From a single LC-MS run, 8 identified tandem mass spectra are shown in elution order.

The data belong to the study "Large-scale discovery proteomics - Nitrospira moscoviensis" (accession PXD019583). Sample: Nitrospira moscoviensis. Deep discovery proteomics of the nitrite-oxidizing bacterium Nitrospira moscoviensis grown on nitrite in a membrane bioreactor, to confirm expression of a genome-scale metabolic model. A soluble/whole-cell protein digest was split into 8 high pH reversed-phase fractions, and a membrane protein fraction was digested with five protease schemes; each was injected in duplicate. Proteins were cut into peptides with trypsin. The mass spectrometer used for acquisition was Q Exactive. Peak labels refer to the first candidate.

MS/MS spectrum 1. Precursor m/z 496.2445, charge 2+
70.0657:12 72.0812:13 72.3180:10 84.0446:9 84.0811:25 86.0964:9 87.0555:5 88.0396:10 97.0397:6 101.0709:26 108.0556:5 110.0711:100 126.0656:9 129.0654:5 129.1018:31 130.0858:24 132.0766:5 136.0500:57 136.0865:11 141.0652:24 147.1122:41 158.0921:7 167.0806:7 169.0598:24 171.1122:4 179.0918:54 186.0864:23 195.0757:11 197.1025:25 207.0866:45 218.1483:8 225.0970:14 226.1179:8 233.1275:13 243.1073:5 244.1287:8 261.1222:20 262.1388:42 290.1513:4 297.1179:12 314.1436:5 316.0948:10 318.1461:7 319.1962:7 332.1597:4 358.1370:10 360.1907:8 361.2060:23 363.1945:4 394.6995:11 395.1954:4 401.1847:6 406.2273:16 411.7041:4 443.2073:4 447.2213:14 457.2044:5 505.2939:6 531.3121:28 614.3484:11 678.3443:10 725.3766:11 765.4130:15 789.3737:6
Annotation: 147.1122 y1+ +K; 262.1388 y2+ +D; 361.2060 y3+ +V; 531.3121 y5+ +GL; 678.3443 y6+ +M[Oxidation]; 186.0864 b2+ +AN; 314.1436 b3+ +Q; 129.1018 y1-H2O+; 130.0858 y1-NH3+; 244.1287 y2-H2O+; 614.3484 y6-CH4SO+; 789.3737 y7-NH3+; 394.6995 y7-H2O++; 395.1954 y7-NH3++; 169.0598 b2-NH3+; 297.1179 b3-NH3+; 158.0921 a2+; 318.1461 int(M[Oxidation]GL); 72.0812 Imm-V; 84.0446 Imm-Q-NH3; 84.0811 Imm-K-NH3; 86.0964 Imm-L/I; 87.0555 Imm-N; 88.0396 Imm-D; 101.0709 Imm-Q
ID: ANQM[Oxidation]GLVDK (99%)
Protein's organism: Nitrospira moscoviensis

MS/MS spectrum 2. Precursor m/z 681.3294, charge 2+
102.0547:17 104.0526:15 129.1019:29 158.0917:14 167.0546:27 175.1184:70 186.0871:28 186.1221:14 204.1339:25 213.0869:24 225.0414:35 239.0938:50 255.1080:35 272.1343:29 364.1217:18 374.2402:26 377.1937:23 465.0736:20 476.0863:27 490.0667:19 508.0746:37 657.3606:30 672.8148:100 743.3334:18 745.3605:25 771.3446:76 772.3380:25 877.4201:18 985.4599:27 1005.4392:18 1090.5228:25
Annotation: 175.1184 y1+ +R; 377.1937 y3+ +MA; 1090.5228 y10+; 272.1343 b2+ +RD; 743.3334 b7+; 985.4599 b9+ +LE; 158.0917 y1-NH3+; 255.1080 b2-NH3+; 672.8148 precursor-NH3++; 102.0547 Imm-E; 104.0526 Imm-M
ID: RDQAASNLEMAR (90%)
Protein's organism: Nitrospira moscoviensis

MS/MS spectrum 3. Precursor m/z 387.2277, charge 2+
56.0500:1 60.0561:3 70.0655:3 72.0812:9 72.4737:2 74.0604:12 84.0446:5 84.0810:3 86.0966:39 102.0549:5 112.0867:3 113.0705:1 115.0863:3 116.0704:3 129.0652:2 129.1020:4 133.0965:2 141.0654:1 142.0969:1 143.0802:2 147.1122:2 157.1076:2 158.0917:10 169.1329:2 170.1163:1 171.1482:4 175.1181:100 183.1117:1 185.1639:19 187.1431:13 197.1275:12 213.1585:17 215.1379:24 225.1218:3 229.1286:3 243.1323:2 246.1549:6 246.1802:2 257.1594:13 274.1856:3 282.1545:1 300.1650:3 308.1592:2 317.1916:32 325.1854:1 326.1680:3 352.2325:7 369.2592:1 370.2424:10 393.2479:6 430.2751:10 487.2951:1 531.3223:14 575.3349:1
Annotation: 175.1181 y1+ +R; 246.1549 y2+ +A; 317.1916 y3+ +A; 430.2751 y4+ +I; 531.3223 y5+ +T; 243.1323 b2+ +EL; 157.1076 y1-H2O+; 158.0917 y1-NH3+; 229.1286 y2-NH3+; 300.1650 y3-NH3+; 257.1594 y5-H2O++; 225.1218 b2-H2O+; 326.1680 b3-H2O+; 102.0549 a1+; 215.1379 a2+; 115.0863 int(AA-CO); 143.0802 int(AA); 74.0604 Imm-T; 84.0446 Imm-E-H2O; 86.0966 Imm-L/I; 112.0867 Imm-R-NH3
ID: ELTIAAR (99%)
Protein's organism: Nitrospira moscoviensis

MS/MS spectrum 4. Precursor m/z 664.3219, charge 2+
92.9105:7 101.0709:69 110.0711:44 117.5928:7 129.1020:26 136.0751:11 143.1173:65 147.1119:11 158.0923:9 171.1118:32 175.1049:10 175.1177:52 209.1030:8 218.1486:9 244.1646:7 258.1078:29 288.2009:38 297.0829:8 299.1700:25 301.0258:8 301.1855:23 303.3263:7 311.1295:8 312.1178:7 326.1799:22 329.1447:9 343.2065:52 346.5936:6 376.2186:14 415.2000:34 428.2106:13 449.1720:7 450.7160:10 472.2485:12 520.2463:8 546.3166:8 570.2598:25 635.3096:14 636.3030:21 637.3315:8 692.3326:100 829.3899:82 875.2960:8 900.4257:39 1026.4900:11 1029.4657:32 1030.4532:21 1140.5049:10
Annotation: 175.1177 y1+ +R; 343.2065 y3+ +PA; 472.2485 y4+ +E; 635.3096 y5+ +Y; 692.3326 y6+ +G; 829.3899 y7+ +H; 415.2000 y7++; 900.4257 y8+ +A; 450.7160 y8++; 1029.4657 y9+ +E; 171.1118 b2+ +GL; 299.1700 b3+ +Q; 428.2106 b4+ +E; 636.3030 b6+ +AH; 158.0923 y1-NH3+; 326.1799 y3-NH3+; 1140.5049 y10-NH3+; 570.2598 y10-H2O++; 143.1173 a2+; 209.1030 int(AH); 258.1078 int(QE); 329.1447 int(QEA); 101.0709 Imm-Q; 110.0711 Imm-H; 136.0751 Imm-Y
ID: GLQEAHGYEPAR (99%)
Protein's organism: Nitrospira moscoviensis

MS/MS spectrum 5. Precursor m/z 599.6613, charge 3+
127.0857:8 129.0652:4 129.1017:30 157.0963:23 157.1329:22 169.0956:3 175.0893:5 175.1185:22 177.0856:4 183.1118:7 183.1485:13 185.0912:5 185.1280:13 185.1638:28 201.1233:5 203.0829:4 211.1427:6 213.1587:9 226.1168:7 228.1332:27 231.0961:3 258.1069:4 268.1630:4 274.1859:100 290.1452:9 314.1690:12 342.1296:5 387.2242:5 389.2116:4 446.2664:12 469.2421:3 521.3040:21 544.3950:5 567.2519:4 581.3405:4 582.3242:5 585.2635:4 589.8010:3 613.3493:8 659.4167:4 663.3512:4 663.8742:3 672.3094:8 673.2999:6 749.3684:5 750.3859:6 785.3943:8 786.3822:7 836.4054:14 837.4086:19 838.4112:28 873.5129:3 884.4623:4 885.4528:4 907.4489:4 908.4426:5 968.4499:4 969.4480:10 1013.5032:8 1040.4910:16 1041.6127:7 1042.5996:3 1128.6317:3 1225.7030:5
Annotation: 544.3950 y4+; 659.4167 y5+ +D; 873.5129 y7+ +VD; 1041.6127 y9+ +PA; 521.3040 y9++; 1128.6317 y10+ +S; 1225.7030 y11+ +P; 613.3493 y11++; 663.8742 y12++ +T; 213.1587 b2+ +LV; 129.1017 y1-H2O+; 185.1638 a2+
ID: LVEETPSPAVDDKLRK (90%)
Protein's organism: Nitrospira moscoviensis

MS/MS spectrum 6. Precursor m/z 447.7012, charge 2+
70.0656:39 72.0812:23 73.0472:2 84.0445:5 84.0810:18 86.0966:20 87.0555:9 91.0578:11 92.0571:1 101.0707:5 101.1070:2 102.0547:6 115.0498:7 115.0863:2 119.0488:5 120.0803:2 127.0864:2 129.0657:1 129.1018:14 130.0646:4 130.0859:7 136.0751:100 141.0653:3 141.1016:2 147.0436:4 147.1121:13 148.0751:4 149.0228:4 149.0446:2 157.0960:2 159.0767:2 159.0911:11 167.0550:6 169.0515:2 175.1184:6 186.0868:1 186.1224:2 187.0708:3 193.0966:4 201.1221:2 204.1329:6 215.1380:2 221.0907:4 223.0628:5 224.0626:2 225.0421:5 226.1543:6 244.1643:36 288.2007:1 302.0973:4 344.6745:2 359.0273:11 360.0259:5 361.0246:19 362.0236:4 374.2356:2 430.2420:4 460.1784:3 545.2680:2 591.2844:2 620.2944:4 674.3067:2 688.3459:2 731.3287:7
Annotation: 147.1121 y1+ +K; 244.1643 y2+ +P; 430.2420 y3+ +W; 545.2680 y4+ +D; 674.3067 y5+ +E; 731.3287 y6+ +G; 221.0907 b2+ +YG; 129.1018 y1-H2O+; 130.0859 y1-NH3+; 226.1543 y2-H2O+; 193.0966 a2+; 159.0767 int(GE-CO); 187.0708 int(GE); 302.0973 int(GED); 70.0656 Imm-P; 84.0445 Imm-E-H2O; 84.0810 Imm-K-NH3; 101.1070 Imm-K; 102.0547 Imm-E; 136.0751 Imm-Y; 159.0911 Imm-W
ID: YGEDWPK (99%)
Protein's organism: Nitrospira moscoviensis

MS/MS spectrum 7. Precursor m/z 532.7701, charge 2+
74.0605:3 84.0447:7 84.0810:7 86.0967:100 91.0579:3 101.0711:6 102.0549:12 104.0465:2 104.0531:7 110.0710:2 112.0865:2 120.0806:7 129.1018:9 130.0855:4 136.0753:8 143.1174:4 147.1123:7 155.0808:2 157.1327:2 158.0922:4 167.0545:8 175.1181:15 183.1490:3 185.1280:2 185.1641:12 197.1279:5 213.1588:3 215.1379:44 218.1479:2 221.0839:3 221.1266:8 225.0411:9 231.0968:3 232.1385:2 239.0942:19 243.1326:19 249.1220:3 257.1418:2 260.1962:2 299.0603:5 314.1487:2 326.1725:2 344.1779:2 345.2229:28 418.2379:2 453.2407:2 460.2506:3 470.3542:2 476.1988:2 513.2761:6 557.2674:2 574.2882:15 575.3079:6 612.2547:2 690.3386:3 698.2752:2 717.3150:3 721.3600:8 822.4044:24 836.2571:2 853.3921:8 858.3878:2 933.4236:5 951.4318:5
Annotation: 175.1181 y1+ +R; 345.2229 y3+ +GL; 460.2506 y4+ +D; 574.2882 y5+ +N; 721.3600 y6+ +F; 822.4044 y7+ +T; 243.1326 b2+ +LE; 344.1779 b3+ +T; 158.0922 y1-NH3+; 557.2674 y5-NH3+; 326.1725 b3-H2O+; 215.1379 a2+; 221.1266 int(TF-CO); 231.0968 int(ET); 249.1220 int(TF); 74.0605 Imm-T; 84.0447 Imm-E-H2O; 86.0967 Imm-L/I; 102.0549 Imm-E; 112.0865 Imm-R-NH3; 120.0806 Imm-F
ID: LETFNDGLR (99%)
Protein's organism: Nitrospira moscoviensis

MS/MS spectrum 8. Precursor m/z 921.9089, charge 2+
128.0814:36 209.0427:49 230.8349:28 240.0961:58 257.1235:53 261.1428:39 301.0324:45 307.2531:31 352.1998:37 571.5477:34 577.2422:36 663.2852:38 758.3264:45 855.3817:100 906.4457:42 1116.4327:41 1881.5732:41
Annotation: 261.1428 y2+ +LE; 758.3264 y7+; 855.3817 y8+ +P; 257.1235 b2+ +QQ; 240.0961 b2-NH3+; 352.1998 b3-H2O+
ID: QQLEDM[Oxidation]LNPHDSSALE (90%)
Protein's organism: Nitrospira moscoviensis